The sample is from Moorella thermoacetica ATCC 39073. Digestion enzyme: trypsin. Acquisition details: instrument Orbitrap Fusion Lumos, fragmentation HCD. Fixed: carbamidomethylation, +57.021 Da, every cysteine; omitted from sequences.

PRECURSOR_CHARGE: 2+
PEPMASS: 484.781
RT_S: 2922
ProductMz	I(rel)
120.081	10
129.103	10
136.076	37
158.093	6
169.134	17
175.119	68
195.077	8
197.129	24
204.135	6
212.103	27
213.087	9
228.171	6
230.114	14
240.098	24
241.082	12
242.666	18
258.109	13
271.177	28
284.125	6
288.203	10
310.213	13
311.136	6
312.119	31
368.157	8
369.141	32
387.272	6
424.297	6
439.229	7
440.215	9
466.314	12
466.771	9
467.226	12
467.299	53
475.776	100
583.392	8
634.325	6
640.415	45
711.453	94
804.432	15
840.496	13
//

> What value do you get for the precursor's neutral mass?
Neutral mass: 967.547 Da; formula: (m/z − 1.00728) × 2.

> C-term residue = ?
Arginine (R)

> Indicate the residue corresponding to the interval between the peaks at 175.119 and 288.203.
Peak-to-peak difference 113.084; matches leucine or isoleucine (L/I), residue mass 113.084.

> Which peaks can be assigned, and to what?
175.119	y1
288.203	y2
387.272	y3
242.666	y4++
583.392	y5
640.415	y6
711.453	y7
840.496	y8
258.109	b2
158.093	y1-NH3
271.177	y2-NH3
466.314	y4-H2O
467.299	y4-NH3
240.098	b2-H2O
241.082	b2-NH3
311.136	b3-H2O
312.119	b3-NH3
368.157	b4-H2O
369.141	b4-NH3
467.226	b5-H2O
230.114	a2
475.776	p-H2O++
169.134	VP-CO internal
197.129	VP internal
310.213	PVL internal

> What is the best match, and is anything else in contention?
QEAGVPVLR
How sure: high, 99%

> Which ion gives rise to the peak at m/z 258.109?
That peak, m/z 258.109, is b2: the first 2 residues (QE), charge 1+.

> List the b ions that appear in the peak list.
b2.

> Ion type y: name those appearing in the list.
y1, y2, y3, y4, y5, y6, y7 and y8.

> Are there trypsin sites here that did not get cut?
It has none.